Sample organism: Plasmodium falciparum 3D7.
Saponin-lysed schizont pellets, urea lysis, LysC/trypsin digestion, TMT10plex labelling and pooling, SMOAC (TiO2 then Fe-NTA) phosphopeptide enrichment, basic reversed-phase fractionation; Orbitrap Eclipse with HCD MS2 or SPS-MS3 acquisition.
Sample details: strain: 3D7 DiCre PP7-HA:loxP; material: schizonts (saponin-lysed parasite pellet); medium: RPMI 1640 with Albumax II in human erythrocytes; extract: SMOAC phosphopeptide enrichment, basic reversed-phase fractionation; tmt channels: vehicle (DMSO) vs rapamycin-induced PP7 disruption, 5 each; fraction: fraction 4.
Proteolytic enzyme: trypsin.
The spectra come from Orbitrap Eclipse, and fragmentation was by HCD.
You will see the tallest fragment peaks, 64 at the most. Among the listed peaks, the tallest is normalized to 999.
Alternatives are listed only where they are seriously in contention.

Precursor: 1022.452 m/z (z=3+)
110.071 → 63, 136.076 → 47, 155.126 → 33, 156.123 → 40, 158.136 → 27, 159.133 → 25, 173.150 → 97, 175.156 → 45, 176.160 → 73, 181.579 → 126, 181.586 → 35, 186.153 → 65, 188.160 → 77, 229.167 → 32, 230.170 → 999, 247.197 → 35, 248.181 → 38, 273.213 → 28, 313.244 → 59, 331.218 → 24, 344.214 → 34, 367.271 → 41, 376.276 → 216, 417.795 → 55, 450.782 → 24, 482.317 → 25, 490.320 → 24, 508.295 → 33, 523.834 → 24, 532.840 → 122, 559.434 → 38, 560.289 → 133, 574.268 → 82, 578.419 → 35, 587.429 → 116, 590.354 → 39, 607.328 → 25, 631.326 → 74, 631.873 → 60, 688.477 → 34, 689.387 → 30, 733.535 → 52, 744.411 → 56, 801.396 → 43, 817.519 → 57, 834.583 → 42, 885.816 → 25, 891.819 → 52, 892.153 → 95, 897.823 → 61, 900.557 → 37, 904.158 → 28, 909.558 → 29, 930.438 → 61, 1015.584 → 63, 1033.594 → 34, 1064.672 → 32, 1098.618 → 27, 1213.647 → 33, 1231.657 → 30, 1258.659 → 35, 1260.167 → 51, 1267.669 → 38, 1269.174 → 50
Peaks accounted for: 230.17: intact tag, 376.28: y1, 532.84: y5++, 587.43: b1, 1015.58: b5-H3PO4, 631.87: y7-H3PO4++, 817.52: b3, 417.80: y3++, 733.54: y2, 834.58: y3, 367.27: y2++, 590.35: y6++, 559.43: a1, 900.56: b4-H3PO4, 688.48: b2, 508.30: b5-H3PO4++, 1064.67: y5, 689.39: y8-H3PO4++, 482.32: y4++, 523.83: y5-H2O++, 450.78: b4-H3PO4++
Peptide candidates:
1) (+229.16)-K(+229.16)TET(+79.97)DT(+79.97)DT(+79.97)DT(+79.97)DTETK(+229.16)K(+229.16) (confidence 0.95)
Mods: a TMT 6/10/11-plex tag on the N-terminus, a TMT 6/10/11-plex tag on K1, phosphorylation on T4, phosphorylation on T6, phosphorylation on T8, phosphorylation on T10, a TMT 6/10/11-plex tag on K15 and a TMT 6/10/11-plex tag on K16 | Chemical formula: C104[13C]16H205N23[15N]4O56P4 | Monoisotopic mass: 3064.3392 Da | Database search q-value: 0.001 | Taxon: Plasmodium falciparum | Neutral mass: 3064.334 Da | Order not fixed by the main ion series: T4-T10